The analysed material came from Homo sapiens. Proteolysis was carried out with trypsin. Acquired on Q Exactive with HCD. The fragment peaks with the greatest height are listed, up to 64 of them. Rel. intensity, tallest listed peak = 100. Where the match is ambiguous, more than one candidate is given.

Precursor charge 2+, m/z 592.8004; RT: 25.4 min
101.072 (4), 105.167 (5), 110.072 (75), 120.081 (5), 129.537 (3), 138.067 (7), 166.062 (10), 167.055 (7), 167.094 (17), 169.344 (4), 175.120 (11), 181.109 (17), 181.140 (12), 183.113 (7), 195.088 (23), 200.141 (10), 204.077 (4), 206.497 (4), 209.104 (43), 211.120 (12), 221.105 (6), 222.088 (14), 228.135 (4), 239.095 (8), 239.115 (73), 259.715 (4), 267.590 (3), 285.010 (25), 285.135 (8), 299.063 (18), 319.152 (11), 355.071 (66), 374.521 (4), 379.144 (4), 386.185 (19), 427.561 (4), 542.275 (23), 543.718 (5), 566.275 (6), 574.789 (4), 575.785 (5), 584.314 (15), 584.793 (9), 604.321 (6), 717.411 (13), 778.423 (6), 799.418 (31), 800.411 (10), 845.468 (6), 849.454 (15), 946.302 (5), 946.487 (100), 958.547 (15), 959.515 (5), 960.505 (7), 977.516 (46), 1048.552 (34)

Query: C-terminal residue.
Arginine, symbol R.

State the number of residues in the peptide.
Residues: 10.

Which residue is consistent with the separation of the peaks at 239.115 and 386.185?
Gap: 147.070 | Match: phenylalanine (F) | Residue mass: 147.068

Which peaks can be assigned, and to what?
| m/z | ion |
|---|---|
| 181.140 | y1 +R[+6.0201] |
| 799.418 | y7 |
| 946.487 | y8 +F |
| 542.275 | y9(2+) +H |
| 239.115 | b2 +TH |
| 386.185 | b3 +F |
| 221.105 | b2-H2O |
| 211.120 | a2 |
| 285.135 | internal HF |
| 101.072 | imm Q |
| 110.072 | imm H |
| 120.081 | imm F |

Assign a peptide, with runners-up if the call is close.
  THFNTAQGFR[+6.0201] [99%]

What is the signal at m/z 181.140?
m/z 181.140 represents y1, namely the last residue (R), charge 1+.

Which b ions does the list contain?
b2 and b3.